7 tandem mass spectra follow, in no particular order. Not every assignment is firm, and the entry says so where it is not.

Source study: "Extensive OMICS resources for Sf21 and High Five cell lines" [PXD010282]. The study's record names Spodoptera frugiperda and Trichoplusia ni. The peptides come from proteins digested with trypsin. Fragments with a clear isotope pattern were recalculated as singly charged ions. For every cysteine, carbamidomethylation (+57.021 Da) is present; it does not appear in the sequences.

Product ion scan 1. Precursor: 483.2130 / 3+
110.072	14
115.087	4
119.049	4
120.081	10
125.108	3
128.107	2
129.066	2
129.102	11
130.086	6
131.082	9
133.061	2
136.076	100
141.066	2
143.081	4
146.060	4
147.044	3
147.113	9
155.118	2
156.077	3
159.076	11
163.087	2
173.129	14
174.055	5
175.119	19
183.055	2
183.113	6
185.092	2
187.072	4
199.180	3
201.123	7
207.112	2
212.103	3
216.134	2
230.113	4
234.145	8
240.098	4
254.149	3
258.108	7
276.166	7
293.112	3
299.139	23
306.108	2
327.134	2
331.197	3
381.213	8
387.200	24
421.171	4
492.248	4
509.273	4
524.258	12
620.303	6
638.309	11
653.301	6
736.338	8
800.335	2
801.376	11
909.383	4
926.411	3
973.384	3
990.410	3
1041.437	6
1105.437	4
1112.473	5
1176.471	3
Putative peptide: LSAADW(+3.99)M(+15.99)EHPDR (probable)
What each peak is:
110.072	14 [Imm-H]
115.087	4 [unassigned]
119.049	4 [unassigned]
120.081	10 [unassigned]
125.108	3 [unassigned]
128.107	2 [unassigned]
129.066	2 [unassigned]
129.102	11 [unassigned]
130.086	6 [unassigned]
131.082	9 [unassigned]
133.061	2 [unassigned]
136.076	100 [unassigned]
141.066	2 [unassigned]
143.081	4 [unassigned]
146.060	4 [unassigned]
147.044	3 [unassigned]
147.113	9 [unassigned]
155.118	2 [unassigned]
156.077	3 [unassigned]
159.076	11 [unassigned]
163.087	2 [unassigned]
173.129	14 [a2]
174.055	5 [unassigned]
175.119	19 [y1]
183.055	2 [unassigned]
183.113	6 [b2-H2O]
185.092	2 [unassigned]
187.072	4 [unassigned]
199.180	3 [unassigned]
201.123	7 [b2]
207.112	2 [unassigned]
212.103	3 [int(SAA-H2O)]
216.134	2 [unassigned]
230.113	4 [int(SAA)]
234.145	8 [unassigned]
240.098	4 [unassigned]
254.149	3 [b3-H2O]
258.108	7 [int(AAD)]
276.166	7 [unassigned]
293.112	3 [unassigned]
299.139	23 [unassigned]
306.108	2 [unassigned]
327.134	2 [unassigned]
331.197	3 [unassigned]
381.213	8 [unassigned]
387.200	24 [y3]
421.171	4 [unassigned]
492.248	4 [unassigned]
509.273	4 [unassigned]
524.258	12 [y4]
620.303	6 [unassigned]
638.309	11 [unassigned]
653.301	6 [y5]
736.338	8 [y6-CH4SO]
800.335	2 [y6]
801.376	11 [unassigned]
909.383	4 [unassigned]
926.411	3 [y7-CH4SO]
973.384	3 [y7-NH3]
990.410	3 [y7]
1041.437	6 [y8-CH4SO]
1105.437	4 [y8]
1112.473	5 [y9-CH4SO]
1176.471	3 [y9]

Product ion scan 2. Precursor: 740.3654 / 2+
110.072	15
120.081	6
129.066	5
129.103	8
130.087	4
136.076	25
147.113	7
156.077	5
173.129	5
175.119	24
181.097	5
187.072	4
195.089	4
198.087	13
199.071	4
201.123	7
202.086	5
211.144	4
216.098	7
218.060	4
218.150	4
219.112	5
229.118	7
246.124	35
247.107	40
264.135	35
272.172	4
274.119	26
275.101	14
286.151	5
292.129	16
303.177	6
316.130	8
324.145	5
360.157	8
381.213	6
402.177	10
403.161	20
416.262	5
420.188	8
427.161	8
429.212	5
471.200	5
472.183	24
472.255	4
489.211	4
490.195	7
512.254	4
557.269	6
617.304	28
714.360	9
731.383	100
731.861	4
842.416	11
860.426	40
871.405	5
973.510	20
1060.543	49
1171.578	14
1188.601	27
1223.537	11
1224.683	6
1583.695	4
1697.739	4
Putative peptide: QYQSIEPW(+31.99)LQR (probable)
What each peak is:
110.072	15 [unassigned]
120.081	6 [unassigned]
129.066	5 [unassigned]
129.103	8 [unassigned]
130.087	4 [unassigned]
136.076	25 [Imm-Y]
147.113	7 [unassigned]
156.077	5 [unassigned]
173.129	5 [int(SI-CO)]
175.119	24 [y1]
181.097	5 [unassigned]
187.072	4 [unassigned]
195.089	4 [unassigned]
198.087	13 [int(QS-H2O)]
199.071	4 [unassigned]
201.123	7 [int(SI)]
202.086	5 [unassigned]
211.144	4 [unassigned]
216.098	7 [int(QS)]
218.060	4 [unassigned]
218.150	4 [unassigned]
219.112	5 [unassigned]
229.118	7 [unassigned]
246.124	35 [unassigned]
247.107	40 [unassigned]
264.135	35 [a2]
272.172	4 [unassigned]
274.119	26 [b2-H2O]
275.101	14 [b2-NH3]
286.151	5 [y2-NH3]
292.129	16 [b2]
303.177	6 [y2]
316.130	8 [int(PW(+31.99))]
324.145	5 [unassigned]
360.157	8 [unassigned]
381.213	6 [unassigned]
402.177	10 [b3-H2O]
403.161	20 [b3-NH3]
416.262	5 [y3]
420.188	8 [b3]
427.161	8 [unassigned]
429.212	5 [int(PW(+31.99)L)]
471.200	5 [unassigned]
472.183	24 [unassigned]
472.255	4 [unassigned]
489.211	4 [b4-H2O]
490.195	7 [b4-NH3]
512.254	4 [unassigned]
557.269	6 [int(PW(+31.99)LQ)]
617.304	28 [y4-NH3]
714.360	9 [y5-NH3]
731.383	100 [y5]
731.861	4 [unassigned]
842.416	11 [y6-H2O]
860.426	40 [y6]
871.405	5 [unassigned]
973.510	20 [y7]
1060.543	49 [y8]
1171.578	14 [y9-NH3]
1188.601	27 [y9]
1223.537	11 [unassigned]
1224.683	6 [unassigned]
1583.695	4 [unassigned]
1697.739	4 [unassigned]

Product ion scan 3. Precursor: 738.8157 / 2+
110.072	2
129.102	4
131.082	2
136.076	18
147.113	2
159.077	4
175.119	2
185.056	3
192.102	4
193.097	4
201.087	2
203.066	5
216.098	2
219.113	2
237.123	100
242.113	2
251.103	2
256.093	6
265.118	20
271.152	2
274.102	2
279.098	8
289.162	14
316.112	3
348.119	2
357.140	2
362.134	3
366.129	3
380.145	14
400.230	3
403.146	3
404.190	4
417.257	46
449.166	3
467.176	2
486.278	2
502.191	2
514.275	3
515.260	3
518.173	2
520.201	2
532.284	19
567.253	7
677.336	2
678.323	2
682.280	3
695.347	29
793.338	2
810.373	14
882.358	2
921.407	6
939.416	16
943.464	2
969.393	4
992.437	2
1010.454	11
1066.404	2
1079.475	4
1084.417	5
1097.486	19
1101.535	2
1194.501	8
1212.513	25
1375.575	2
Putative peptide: none found

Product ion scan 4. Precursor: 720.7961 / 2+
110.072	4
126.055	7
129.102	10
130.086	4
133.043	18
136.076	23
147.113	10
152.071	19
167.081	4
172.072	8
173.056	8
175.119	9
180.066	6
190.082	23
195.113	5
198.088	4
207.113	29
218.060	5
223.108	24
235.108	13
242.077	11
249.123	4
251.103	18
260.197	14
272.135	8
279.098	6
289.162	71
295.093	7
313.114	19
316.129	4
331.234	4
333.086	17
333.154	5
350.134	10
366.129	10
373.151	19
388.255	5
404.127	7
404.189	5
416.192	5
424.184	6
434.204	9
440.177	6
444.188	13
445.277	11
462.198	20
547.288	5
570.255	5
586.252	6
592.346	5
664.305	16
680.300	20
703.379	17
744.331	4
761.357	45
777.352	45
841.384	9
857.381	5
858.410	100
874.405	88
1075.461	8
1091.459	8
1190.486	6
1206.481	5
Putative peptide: AYDGCP(+15.99)PPYDNR (possible) or AYDGCPPP(+15.99)YDNR (unlikely) or AYDGCPP(+15.99)PYDNR (unlikely)
The peaks do not settle the modification site.
What each peak is for the leading candidate:
110.072	4 [unassigned]
126.055	7 [unassigned]
129.102	10 [unassigned]
130.086	4 [unassigned]
133.043	18 [Imm-C(cam)]
136.076	23 [Imm-Y]
147.113	10 [unassigned]
152.071	19 [unassigned]
167.081	4 [unassigned]
172.072	8 [unassigned]
173.056	8 [unassigned]
175.119	9 [y1]
180.066	6 [unassigned]
190.082	23 [unassigned]
195.113	5 [unassigned]
198.088	4 [unassigned]
207.113	29 [a2]
218.060	5 [unassigned]
223.108	24 [unassigned]
235.108	13 [b2]
242.077	11 [unassigned]
249.123	4 [unassigned]
251.103	18 [unassigned]
260.197	14 [unassigned]
272.135	8 [y2-NH3]
279.098	6 [unassigned]
289.162	71 [y2]
295.093	7 [unassigned]
313.114	19 [unassigned]
316.129	4 [unassigned]
331.234	4 [unassigned]
333.086	17 [int(DGC)]
333.154	5 [unassigned]
350.134	10 [b3]
366.129	10 [unassigned]
373.151	19 [unassigned]
388.255	5 [unassigned]
404.127	7 [unassigned]
404.189	5 [y3]
416.192	5 [unassigned]
424.184	6 [unassigned]
434.204	9 [unassigned]
440.177	6 [unassigned]
444.188	13 [unassigned]
445.277	11 [unassigned]
462.198	20 [unassigned]
547.288	5 [unassigned]
570.255	5 [unassigned]
586.252	6 [int(P(+15.99)PPYD)]
592.346	5 [unassigned]
664.305	16 [y5]
680.300	20 [unassigned]
703.379	17 [unassigned]
744.331	4 [y6-NH3]
761.357	45 [y6]
777.352	45 [unassigned]
841.384	9 [unassigned]
857.381	5 [y7-NH3]
858.410	100 [unassigned]
874.405	88 [y7]
1075.461	8 [unassigned]
1091.459	8 [y9]
1190.486	6 [unassigned]
1206.481	5 [y10]

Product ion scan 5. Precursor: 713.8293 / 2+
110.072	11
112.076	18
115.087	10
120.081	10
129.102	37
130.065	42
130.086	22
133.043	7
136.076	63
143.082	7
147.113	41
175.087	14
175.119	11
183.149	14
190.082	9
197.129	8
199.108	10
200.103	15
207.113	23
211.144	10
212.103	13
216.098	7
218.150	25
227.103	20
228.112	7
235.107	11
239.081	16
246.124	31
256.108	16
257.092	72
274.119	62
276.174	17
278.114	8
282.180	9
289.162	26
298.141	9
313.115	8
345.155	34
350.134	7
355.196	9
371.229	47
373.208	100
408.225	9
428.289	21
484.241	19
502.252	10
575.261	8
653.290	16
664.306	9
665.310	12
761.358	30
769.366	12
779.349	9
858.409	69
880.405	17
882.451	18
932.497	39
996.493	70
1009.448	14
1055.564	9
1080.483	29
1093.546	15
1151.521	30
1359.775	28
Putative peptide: SWAAEVQM(+15.99)EETK with an M+2 precursor (probable)
What each peak is:
110.072	11 [unassigned]
112.076	18 [unassigned]
115.087	10 [unassigned]
120.081	10 [unassigned]
129.102	37 [y1-H2O]
130.065	42 [unassigned]
130.086	22 [y1-NH3]
133.043	7 [unassigned]
136.076	63 [unassigned]
143.082	7 [unassigned]
147.113	41 [y1]
175.087	14 [unassigned]
175.119	11 [unassigned]
183.149	14 [unassigned]
190.082	9 [unassigned]
197.129	8 [unassigned]
199.108	10 [unassigned]
200.103	15 [unassigned]
207.113	23 [unassigned]
211.144	10 [unassigned]
212.103	13 [unassigned]
216.098	7 [unassigned]
218.150	25 [unassigned]
227.103	20 [unassigned]
228.112	7 [unassigned]
235.107	11 [unassigned]
239.081	16 [unassigned]
246.124	31 [a2]
256.108	16 [b2-H2O]
257.092	72 [unassigned]
274.119	62 [b2]
276.174	17 [unassigned]
278.114	8 [unassigned]
282.180	9 [unassigned]
289.162	26 [unassigned]
298.141	9 [unassigned]
313.115	8 [unassigned]
345.155	34 [b3]
350.134	7 [unassigned]
355.196	9 [unassigned]
371.229	47 [unassigned]
373.208	100 [unassigned]
408.225	9 [unassigned]
428.289	21 [unassigned]
484.241	19 [unassigned]
502.252	10 [unassigned]
575.261	8 [unassigned]
653.290	16 [unassigned]
664.306	9 [unassigned]
665.310	12 [unassigned]
761.358	30 [unassigned]
769.366	12 [unassigned]
779.349	9 [unassigned]
858.409	69 [unassigned]
880.405	17 [y7]
882.451	18 [unassigned]
932.497	39 [unassigned]
996.493	70 [unassigned]
1009.448	14 [y8]
1055.564	9 [unassigned]
1080.483	29 [y9]
1093.546	15 [unassigned]
1151.521	30 [y10]
1359.775	28 [unassigned]

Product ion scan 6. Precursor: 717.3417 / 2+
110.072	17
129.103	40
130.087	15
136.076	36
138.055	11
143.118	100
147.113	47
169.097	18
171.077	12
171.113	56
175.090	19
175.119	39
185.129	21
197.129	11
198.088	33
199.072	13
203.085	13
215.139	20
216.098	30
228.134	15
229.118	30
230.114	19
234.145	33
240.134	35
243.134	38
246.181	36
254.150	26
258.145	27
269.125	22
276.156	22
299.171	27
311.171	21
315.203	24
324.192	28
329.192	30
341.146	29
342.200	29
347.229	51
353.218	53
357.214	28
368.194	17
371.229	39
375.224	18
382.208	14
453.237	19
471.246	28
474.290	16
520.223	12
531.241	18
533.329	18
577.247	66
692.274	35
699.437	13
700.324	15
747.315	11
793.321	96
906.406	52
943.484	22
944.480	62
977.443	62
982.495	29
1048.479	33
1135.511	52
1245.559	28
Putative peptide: AVQSAAITDGS(+27.99)EEK (probable)
What each peak is:
110.072	17 [unassigned]
129.103	40 [y1-H2O]
130.087	15 [y1-NH3]
136.076	36 [unassigned]
138.055	11 [unassigned]
143.118	100 [a2]
147.113	47 [y1]
169.097	18 [unassigned]
171.077	12 [unassigned]
171.113	56 [b2]
175.090	19 [unassigned]
175.119	39 [unassigned]
185.129	21 [unassigned]
197.129	11 [unassigned]
198.088	33 [unassigned]
199.072	13 [unassigned]
203.085	13 [unassigned]
215.139	20 [unassigned]
216.098	30 [unassigned]
228.134	15 [unassigned]
229.118	30 [unassigned]
230.114	19 [int(SAA)]
234.145	33 [unassigned]
240.134	35 [unassigned]
243.134	38 [unassigned]
246.181	36 [unassigned]
254.150	26 [unassigned]
258.145	27 [y2-H2O]
269.125	22 [unassigned]
276.156	22 [y2]
299.171	27 [b3]
311.171	21 [unassigned]
315.203	24 [unassigned]
324.192	28 [unassigned]
329.192	30 [unassigned]
341.146	29 [unassigned]
342.200	29 [unassigned]
347.229	51 [unassigned]
353.218	53 [unassigned]
357.214	28 [int(AAIT)]
368.194	17 [b4-H2O]
371.229	39 [unassigned]
375.224	18 [unassigned]
382.208	14 [unassigned]
453.237	19 [unassigned]
471.246	28 [unassigned]
474.290	16 [unassigned]
520.223	12 [y4]
531.241	18 [unassigned]
533.329	18 [unassigned]
577.247	66 [y5]
692.274	35 [y6]
699.437	13 [unassigned]
700.324	15 [unassigned]
747.315	11 [unassigned]
793.321	96 [y7]
906.406	52 [y8]
943.484	22 [unassigned]
944.480	62 [unassigned]
977.443	62 [y9]
982.495	29 [unassigned]
1048.479	33 [y10]
1135.511	52 [y11]
1245.559	28 [y12-H2O]

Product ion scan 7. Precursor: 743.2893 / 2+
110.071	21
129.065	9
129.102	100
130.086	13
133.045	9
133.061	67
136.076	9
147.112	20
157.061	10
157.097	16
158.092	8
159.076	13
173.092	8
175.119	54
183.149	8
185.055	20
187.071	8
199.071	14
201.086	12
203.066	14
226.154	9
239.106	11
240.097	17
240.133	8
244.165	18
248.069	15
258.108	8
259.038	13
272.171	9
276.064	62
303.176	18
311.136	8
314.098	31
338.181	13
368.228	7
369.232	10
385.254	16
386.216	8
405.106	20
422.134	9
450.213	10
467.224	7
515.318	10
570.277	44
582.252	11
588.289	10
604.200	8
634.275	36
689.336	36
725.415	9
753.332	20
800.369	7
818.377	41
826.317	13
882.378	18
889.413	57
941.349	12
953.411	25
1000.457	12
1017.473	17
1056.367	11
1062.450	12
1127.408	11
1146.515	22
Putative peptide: DCEQAETW(+15.99)M(+15.99)GAR (likely)
What each peak is:
110.071	21 [unassigned]
129.065	9 [unassigned]
129.102	100 [unassigned]
130.086	13 [unassigned]
133.045	9 [unassigned]
133.061	67 [unassigned]
136.076	9 [unassigned]
147.112	20 [unassigned]
157.061	10 [unassigned]
157.097	16 [unassigned]
158.092	8 [y1-NH3]
159.076	13 [unassigned]
173.092	8 [unassigned]
175.119	54 [y1]
183.149	8 [unassigned]
185.055	20 [unassigned]
187.071	8 [unassigned]
199.071	14 [unassigned]
201.086	12 [unassigned]
203.066	14 [unassigned]
226.154	9 [unassigned]
239.106	11 [unassigned]
240.097	17 [unassigned]
240.133	8 [unassigned]
244.165	18 [unassigned]
248.069	15 [a2]
258.108	8 [unassigned]
259.038	13 [unassigned]
272.171	9 [unassigned]
276.064	62 [b2]
303.176	18 [y3]
311.136	8 [unassigned]
314.098	31 [unassigned]
338.181	13 [unassigned]
368.228	7 [unassigned]
369.232	10 [unassigned]
385.254	16 [unassigned]
386.216	8 [y4-CH4SO]
405.106	20 [b3]
422.134	9 [unassigned]
450.213	10 [y4]
467.224	7 [unassigned]
515.318	10 [unassigned]
570.277	44 [unassigned]
582.252	11 [unassigned]
588.289	10 [y5-CH4SO]
604.200	8 [b5]
634.275	36 [unassigned]
689.336	36 [y6-CH4SO]
725.415	9 [unassigned]
753.332	20 [y6]
800.369	7 [unassigned]
818.377	41 [y7-CH4SO]
826.317	13 [unassigned]
882.378	18 [y7]
889.413	57 [y8-CH4SO]
941.349	12 [unassigned]
953.411	25 [y8]
1000.457	12 [unassigned]
1017.473	17 [y9-CH4SO]
1056.367	11 [unassigned]
1062.450	12 [unassigned]
1127.408	11 [unassigned]
1146.515	22 [y10-CH4SO]